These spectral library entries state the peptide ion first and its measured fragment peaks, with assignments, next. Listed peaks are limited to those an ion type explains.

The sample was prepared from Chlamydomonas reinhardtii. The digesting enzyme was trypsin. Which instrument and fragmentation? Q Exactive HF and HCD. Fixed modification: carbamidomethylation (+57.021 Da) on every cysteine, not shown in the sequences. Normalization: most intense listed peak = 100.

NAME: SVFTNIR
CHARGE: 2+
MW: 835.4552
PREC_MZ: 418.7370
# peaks
mz[159.113]=100 = a2
mz[120.081]=78 = immonium F
mz[650.362]=58 = y5
mz[175.119]=22 = y1
mz[503.295]=20 = y4
mz[187.107]=13 = b2
mz[216.098]=6 = internal-TN
mz[402.245]=6 = y3
mz[385.218]=4 = y3-NH3
mz[221.128]=3 = internal-FT-CO
mz[345.155]=3 = internal-FTN-H2O
mz[271.177]=3 = y2-NH3
mz[363.165]=3 = internal-FTN
mz[231.112]=3 = internal-FT-H2O
mz[632.352]=3 = y5-H2O
mz[249.123]=3 = internal-FT
mz[288.202]=3 = y2
Match confidence: confident, 98%